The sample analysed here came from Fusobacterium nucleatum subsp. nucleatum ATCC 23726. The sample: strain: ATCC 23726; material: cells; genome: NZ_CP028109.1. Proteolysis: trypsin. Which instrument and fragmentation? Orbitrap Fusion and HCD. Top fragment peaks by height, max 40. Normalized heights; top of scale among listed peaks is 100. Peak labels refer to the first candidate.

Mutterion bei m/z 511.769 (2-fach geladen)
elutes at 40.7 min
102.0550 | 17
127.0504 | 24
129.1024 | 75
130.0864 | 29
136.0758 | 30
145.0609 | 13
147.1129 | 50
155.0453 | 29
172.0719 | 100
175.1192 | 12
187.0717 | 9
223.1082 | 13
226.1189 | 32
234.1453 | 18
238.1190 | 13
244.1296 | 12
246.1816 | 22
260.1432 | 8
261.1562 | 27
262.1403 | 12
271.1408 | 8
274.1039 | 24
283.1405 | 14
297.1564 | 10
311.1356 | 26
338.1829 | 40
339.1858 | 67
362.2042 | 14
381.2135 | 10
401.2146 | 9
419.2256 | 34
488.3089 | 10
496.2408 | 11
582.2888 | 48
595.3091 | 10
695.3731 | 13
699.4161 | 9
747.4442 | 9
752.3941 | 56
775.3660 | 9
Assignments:
y1-H2O	129.1024
y1-NH3	130.0864
immonium Y	136.0758
y1	147.1129
b2-NH3	155.0453
b2	172.0719
y2-NH3	244.1296
y2	261.1562
b3	271.1408
b4-NH3	311.1356
y6-H2O++	339.1858
y3	362.2042
y4-H2O	401.2146
y4	419.2256
y5	582.2888
y6	695.3731
y7	752.3941
Interpretation: GNVGLYGTNK (99%)
Modifications: none; Elemental formula: C44H71N13O15; Theoretical neutral mass: 1021.5193 Da; Species: Fusobacterium nucleatum; Measured neutral mass: 1021.523 Da; Residues the ladder does not order: G1-N2